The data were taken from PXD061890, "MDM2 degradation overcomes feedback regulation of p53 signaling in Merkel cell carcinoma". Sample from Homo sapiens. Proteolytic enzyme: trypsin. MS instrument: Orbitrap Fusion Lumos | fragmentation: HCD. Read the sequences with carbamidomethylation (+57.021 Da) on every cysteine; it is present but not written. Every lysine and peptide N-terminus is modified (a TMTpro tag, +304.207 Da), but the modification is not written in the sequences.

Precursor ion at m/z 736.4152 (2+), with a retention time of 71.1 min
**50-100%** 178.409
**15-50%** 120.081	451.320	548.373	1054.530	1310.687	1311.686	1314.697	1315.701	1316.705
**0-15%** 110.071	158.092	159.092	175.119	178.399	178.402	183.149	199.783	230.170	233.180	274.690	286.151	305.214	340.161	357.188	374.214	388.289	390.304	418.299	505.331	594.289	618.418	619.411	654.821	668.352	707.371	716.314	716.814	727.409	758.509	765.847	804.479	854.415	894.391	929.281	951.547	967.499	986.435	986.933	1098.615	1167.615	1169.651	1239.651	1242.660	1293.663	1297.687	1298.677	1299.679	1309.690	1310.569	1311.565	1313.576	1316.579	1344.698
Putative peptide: LSLGEFFAQR - secure
Monoisotopic mass: 1470.8156 Da | Share of listed intensity explained: 26% | Bond coverage: 8 of 9 | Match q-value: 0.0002 | Protein match: Centrosomal protein of 192 kDa (CEP192, Q8TEP8) | Residues: 579-588 | Protein's organism: Homo sapiens | Neutral mass: 1470.816 Da | Stretches of unproven order: G4-E5
Matched peaks: 120.081 [Imm-F] | 158.092 [y1-NH3] | 175.119 [y1] | 286.151 [y2-NH3] | 305.214 [tag ion] | 357.188 [y3-NH3] | 374.214 [y3] | 390.304 [a1] | 418.299 [b1] | 505.331 [b2] | 618.418 [b3] | 668.352 [y5] | 727.409 [precursor-H2O²⁺] | 804.479 [b5] | 854.415 [y7] | 951.547 [b6] | 967.499 [y8] | 1054.530 [y9] | 1098.615 [b7] | 1169.651 [b8]